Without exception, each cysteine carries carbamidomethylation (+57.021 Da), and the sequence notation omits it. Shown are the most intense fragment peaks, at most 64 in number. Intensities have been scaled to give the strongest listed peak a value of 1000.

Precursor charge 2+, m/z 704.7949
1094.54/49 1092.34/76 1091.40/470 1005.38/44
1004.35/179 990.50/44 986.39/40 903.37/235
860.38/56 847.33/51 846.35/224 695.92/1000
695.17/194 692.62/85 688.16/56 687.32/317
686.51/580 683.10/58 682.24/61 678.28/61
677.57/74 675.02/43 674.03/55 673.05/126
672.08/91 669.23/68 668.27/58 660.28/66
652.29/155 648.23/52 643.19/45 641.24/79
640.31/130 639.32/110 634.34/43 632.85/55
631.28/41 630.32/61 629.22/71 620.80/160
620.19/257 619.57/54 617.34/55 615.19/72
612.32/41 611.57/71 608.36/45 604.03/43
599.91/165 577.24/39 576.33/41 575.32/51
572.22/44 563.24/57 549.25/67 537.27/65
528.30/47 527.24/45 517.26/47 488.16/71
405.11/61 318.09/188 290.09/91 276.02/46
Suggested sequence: MWSTGPEARDGDS
Confidence: 0.99
Modified residues: none; Elemental formula: C57H85N17O23S; Theoretical neutral mass: 1407.5725 Da; Precursor error: +2.0 ppm; Matched intensity: 48%; Bond coverage: 9 of 12; Precursor neutral mass: 1407.575 Da; Peptide ends: one end was not made by the enzyme; Order taken from the database: R9-D12
Fragment assignments: 290.09 a2, 318.09 b2, 405.11 b3, 488.16 b4-H2O, 549.25 y5, 563.24 b5, 620.19 y6, 639.32 y12++, 652.29 b12++, 660.28 b6, 695.92 precursor-H2O++, 846.35 y8, 847.33 y8 isotope, 860.38 b8, 903.37 y9, 986.39 y10-H2O, 1004.35 y10, 1005.38 y10 isotope, 1091.40 y11, 1092.34 y11 isotope

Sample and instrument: Sample conditions: run type: standard; material: synthetic tryptic peptide pool. Instrument: Orbitrap Fusion ETD (fragmentation by CID). Fragment m/z values are accurate only to about 0.5. The sample consists of synthetic peptides.